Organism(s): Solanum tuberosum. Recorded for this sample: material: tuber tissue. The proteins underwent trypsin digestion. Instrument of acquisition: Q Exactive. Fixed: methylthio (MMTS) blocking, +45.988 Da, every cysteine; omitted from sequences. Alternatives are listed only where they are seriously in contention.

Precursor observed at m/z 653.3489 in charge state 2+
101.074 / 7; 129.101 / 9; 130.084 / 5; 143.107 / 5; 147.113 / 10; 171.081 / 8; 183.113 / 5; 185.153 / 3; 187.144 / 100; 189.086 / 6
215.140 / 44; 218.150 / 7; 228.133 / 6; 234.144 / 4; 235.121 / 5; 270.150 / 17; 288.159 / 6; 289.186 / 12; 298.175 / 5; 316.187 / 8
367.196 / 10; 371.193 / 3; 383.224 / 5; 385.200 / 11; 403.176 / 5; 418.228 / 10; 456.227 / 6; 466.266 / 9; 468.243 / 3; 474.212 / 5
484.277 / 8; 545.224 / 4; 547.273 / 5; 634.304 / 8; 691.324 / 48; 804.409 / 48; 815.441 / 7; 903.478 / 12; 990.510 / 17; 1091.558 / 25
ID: TLTSVLGSEEAAK
Confidence in the match: very strong, 99%
Other possibilities: none
PTMs: none
Precursor mass error: +0.7 ppm
Matched intensity: 74%
Cleavages seen: 11 of 12
Protein's organism: Solanum tuberosum
Observed mass: 1304.683 Da
Order taken from the database: T1-L2
Identified fragments:
m/z 187.144: a2
m/z 804.409: y8
m/z 691.324: y7
m/z 215.140: b2
m/z 1091.558: y11
m/z 990.510: y10
m/z 289.186: y3
m/z 903.478: y9
m/z 418.228: y4
m/z 147.113: y1
m/z 129.101: y1-H2O
m/z 634.304: y6
m/z 484.277: b5-H2O
m/z 316.187: b3
m/z 218.150: y2
m/z 189.086: internal TS
m/z 130.084: y1-NH3
m/z 298.175: b3-H2O
m/z 547.273: y5